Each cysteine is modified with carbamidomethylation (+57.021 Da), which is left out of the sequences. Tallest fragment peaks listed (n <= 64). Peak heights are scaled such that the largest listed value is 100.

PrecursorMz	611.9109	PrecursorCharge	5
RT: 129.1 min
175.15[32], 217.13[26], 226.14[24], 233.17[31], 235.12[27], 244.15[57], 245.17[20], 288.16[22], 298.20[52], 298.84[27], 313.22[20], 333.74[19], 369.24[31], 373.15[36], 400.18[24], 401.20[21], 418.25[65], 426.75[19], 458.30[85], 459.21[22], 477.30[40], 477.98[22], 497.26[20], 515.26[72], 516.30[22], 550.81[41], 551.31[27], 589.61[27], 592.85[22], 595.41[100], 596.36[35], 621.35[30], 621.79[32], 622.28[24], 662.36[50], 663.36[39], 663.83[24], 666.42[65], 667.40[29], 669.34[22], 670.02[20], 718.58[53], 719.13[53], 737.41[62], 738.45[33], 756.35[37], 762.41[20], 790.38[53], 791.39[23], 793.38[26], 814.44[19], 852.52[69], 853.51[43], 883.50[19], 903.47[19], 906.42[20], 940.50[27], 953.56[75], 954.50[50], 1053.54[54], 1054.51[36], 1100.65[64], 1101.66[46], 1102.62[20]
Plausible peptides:
- DKSSPFQLFGSPHGEDLLFTDAAHGLLR (99%)
Chemical formula: C138H207N37O42 | Monoisotopic mass: 3054.5199 Da | Precursor mass error: -0.6 ppm | Bond coverage: 16 of 27 | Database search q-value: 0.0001 | Source protein: Inhibitor of carbonic anhydrase (Inhca, Q9DBD0) | Protein positions: 296-323 | Residues whose order the peaks leave open: D1-K2, F9-H13, G14-L18, G25-L26
Marked peaks:
- 175.15: y1
- 288.16: y2
- 458.30: y4
- 595.41: y5
- 298.20: y5^2
- 666.42: y6
- 333.74: y6^2
- 737.41: y7
- 369.24: y7^2
- 852.52: y8
- 426.75: y8^2
- 953.56: y9
- 1100.65: y10
- 550.81: y10^2
- 814.44: y15^2
- 718.58: y20^3
- 756.35: y21^3
- 244.15: b2
- 418.25: b4
- 515.26: b5
- 662.36: b6
- 790.38: b7
- 903.47: b8
- 226.14: b2-18
- 313.22: b3-18
- 400.18: b4-18
- 497.26: b5-18
- 762.41: a7
- 459.21: y4 13C
- 516.30: b5 13C
- 596.36: y5 13C
- 667.40: y6 13C
- 738.45: y7 13C
- 791.39: b7 13C
- 853.51: y8 13C
- 954.50: y9 13C
- 1101.66: y10 13C

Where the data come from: Sample species: Mus musculus. Enzyme used for proteolysis: trypsin. Low-resolution MS/MS; allow 0.5 m/z on fragment masses.